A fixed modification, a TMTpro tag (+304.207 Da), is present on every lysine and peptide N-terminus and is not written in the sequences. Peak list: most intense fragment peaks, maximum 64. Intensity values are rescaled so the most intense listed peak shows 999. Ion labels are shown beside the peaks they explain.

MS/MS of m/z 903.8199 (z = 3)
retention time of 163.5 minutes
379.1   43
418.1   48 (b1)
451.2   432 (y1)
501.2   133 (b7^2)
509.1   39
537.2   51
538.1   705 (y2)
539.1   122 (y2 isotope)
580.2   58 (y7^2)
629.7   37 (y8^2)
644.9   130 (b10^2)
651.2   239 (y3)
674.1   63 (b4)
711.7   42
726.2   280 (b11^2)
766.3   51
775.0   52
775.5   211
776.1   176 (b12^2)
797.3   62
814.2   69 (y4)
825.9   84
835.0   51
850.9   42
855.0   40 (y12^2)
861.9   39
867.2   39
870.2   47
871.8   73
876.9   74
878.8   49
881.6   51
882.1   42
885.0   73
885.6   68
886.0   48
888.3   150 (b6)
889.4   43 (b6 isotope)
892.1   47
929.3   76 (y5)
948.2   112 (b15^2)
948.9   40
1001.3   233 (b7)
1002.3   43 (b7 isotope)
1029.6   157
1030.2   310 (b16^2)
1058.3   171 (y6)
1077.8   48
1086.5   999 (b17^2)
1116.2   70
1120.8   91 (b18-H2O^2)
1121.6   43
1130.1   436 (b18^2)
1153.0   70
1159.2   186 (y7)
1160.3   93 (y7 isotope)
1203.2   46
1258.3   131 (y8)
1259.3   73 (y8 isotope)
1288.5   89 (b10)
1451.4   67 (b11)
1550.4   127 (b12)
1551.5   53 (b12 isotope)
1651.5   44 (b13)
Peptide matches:
1) LAGQTLIDN(deam)GYVTEDYISK	very likely, 95%
Intensity explained: 77%
Neutral mass: 2708.438 Da
Residues whose order the peaks leave open: A2-Q4, T5-L6, D8-G10

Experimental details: Source species: Bacillus phage SPO1. Infected lysate plus ligand (200 µM) heated 48–58 °C; soluble fraction reduced, alkylated, precipitated, trypsin/LysC digested, TMTpro 16-plex labelled, pooled, high-pH fractionated (6); Orbitrap Eclipse with FAIMS, 180-min nanoLC, SPS-MS3 quantification. The sample: material: phage-infected cell lysate; extract: soluble protein after heat treatment (PISA); multiplexed conditions: buffer control, 3′3′-cGAMP 200 µM, 3′3′-cGG 200 µM; heat gradient 48–58 °C. For digestion, trypsin was used. MS instrument: Orbitrap Eclipse | fragmentation: CID. MS2 resolution: low (0.5 m/z tolerance).